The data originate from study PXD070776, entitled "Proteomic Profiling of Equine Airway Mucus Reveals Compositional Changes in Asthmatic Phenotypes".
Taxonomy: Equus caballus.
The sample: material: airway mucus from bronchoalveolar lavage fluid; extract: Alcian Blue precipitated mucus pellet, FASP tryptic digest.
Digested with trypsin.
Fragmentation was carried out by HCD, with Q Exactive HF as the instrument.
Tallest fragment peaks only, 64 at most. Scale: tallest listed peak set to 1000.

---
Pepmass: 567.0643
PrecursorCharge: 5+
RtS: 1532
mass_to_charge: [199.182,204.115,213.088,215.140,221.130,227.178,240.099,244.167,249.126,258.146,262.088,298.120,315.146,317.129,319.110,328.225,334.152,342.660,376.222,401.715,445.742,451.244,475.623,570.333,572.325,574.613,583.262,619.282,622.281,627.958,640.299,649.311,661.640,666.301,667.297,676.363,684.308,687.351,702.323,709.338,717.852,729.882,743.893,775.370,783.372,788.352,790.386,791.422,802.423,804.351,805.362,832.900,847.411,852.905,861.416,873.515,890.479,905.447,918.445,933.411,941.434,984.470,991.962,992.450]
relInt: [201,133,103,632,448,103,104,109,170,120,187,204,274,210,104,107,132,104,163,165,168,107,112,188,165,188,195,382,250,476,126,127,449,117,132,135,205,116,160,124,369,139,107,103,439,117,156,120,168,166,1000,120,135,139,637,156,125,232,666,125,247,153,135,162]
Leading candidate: WQQGTTFTC[Carbamidomethyl]GVMHEALHNH[Carbamidomethyl]YTQK
Confidence: toss-up, 40%
Lower-ranked matches: WQQGTTFTC[Carbamidomethyl]GVMHEALH[Carbamidomethyl]NHYTQK (long shot, 30%)
Localization is not certain.
Measured neutral mass: 2830.285 Da
Ion assignments (top candidate): {"y2-NH3": 258.146, "b2-NH3": 298.120, "b2": 315.146, "int(C[Carbamidomethyl]GV)": 317.129, "int(TC[Carbamidomethyl]G)": 319.110, "y3": 376.222, "y14(3+)": 574.613, "b5-H2O": 583.262, "y15(3+)": 627.958, "y16(3+)": 661.640, "b6-H2O": 684.308, "b6": 702.323, "y11-NH3(2+)": 709.338, "y11(2+)": 717.852, "y12(2+)": 783.372, "y13(2+)": 832.900, "y6": 847.411, "y14-NH3(2+)": 852.905, "y14(2+)": 861.416, "b8-NH3": 933.411, "y15(2+)": 941.434, "y7": 984.470, "y16(2+)": 991.962}